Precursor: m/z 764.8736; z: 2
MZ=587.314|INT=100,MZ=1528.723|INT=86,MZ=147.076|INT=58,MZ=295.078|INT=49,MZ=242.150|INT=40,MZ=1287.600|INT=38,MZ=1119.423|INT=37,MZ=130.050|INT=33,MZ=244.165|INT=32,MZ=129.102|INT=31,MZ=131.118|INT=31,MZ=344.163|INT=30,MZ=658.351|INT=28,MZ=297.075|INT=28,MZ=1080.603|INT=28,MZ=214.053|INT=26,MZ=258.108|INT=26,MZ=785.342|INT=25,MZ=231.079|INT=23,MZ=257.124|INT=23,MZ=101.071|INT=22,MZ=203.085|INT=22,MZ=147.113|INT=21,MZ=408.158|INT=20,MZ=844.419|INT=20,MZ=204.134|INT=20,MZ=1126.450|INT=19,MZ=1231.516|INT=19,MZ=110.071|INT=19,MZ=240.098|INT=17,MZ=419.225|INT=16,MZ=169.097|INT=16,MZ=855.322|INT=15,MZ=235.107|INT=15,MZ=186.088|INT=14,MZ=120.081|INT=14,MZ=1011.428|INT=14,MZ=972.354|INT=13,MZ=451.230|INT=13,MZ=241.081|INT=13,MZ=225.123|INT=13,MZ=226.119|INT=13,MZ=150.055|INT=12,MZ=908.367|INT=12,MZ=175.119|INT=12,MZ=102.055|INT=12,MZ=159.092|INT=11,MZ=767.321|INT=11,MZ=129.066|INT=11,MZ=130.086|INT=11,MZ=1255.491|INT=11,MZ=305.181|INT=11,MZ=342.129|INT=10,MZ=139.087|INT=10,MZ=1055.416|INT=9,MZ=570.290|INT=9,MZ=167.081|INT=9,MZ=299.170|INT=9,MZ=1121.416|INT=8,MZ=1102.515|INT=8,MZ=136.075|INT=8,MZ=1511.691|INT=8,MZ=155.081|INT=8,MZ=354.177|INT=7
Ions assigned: 587.314 = y6, 242.150 = b2, 1287.600 = y12, 129.102 = y1-18, 658.351 = y7, 101.071 = imm. Q, 147.113 = y1, 419.225 = y4, 225.123 = b2-17, 226.119 = internal PAG, 102.055 = imm. E, 159.092 = imm. W, 130.086 = y1-17, 570.290 = y6-17, 299.170 = b3, 1102.515 = y10
Likeliest peptide: LQGQEEWAPAGTNK
Estimated confidence: 0.99
Mods: none; Molecular formula: C66H101N19O23; Precursor error: +0.6 ppm; Bond coverage: 7 of 13; From protein: Titin isoform X1 (ttn.1, A0AC58GHJ4); Location: 21846-21859; Organism: Danio rerio; Neutral mass: 1527.733 Da; Order not shown by the fragments: L1-Q2, E5-W7, P9-A10, G11-N13

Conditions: Species of origin: Danio rerio. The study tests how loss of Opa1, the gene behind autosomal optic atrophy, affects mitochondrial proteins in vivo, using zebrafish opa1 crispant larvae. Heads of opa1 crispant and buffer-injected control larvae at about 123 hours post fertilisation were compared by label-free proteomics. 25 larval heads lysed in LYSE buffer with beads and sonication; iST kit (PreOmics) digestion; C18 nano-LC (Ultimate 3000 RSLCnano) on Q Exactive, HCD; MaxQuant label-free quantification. The proteins were cleaved with trypsin. These spectra were measured on Q Exactive. Fragment m/z values are singly charged equivalents where a charge could be assigned, and as recorded otherwise.